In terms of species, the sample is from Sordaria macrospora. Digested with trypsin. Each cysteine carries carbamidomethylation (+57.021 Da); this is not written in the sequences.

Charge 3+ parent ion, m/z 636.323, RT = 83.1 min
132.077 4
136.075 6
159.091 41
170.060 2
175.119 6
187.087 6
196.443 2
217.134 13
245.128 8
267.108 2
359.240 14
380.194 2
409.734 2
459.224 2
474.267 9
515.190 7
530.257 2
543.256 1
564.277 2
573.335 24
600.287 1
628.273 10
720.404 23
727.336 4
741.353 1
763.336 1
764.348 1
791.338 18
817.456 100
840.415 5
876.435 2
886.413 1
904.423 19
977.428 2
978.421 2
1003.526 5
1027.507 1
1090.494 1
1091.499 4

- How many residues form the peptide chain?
  15 amino acid residues.

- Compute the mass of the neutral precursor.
  1905.947 Da = 3 × (m/z − 1.00728).

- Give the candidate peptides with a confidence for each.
  1) TM[+15.9949]HELYLWPFVDAIR	99%

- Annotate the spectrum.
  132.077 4 unassigned
136.075 6 imm. Y
159.091 41 imm. W
170.060 2 unassigned
175.119 6 y1
187.087 6 unassigned
196.443 2 unassigned
217.134 13 int(PF-CO)
245.128 8 int(PF)
267.108 2 int(HE)
359.240 14 y3
380.194 2 int(HEL)
409.734 2 unassigned
459.224 2 int(PFVD)
474.267 9 y4
515.190 7 b4
530.257 2 int(PFVDA)
543.256 1 int(HELY)
564.277 2 b5-CH4SO
573.335 24 y5
600.287 1 unassigned
628.273 10 b5
720.404 23 y6
727.336 4 b6-CH4SO
741.353 1 unassigned
763.336 1 unassigned
764.348 1 unassigned
791.338 18 b6
817.456 100 y7
840.415 5 unassigned
876.435 2 unassigned
886.413 1 b7-H2O
904.423 19 b7
977.428 2 unassigned
978.421 2 unassigned
1003.526 5 y8
1027.507 1 unassigned
1090.494 1 b8
1091.499 4 unassigned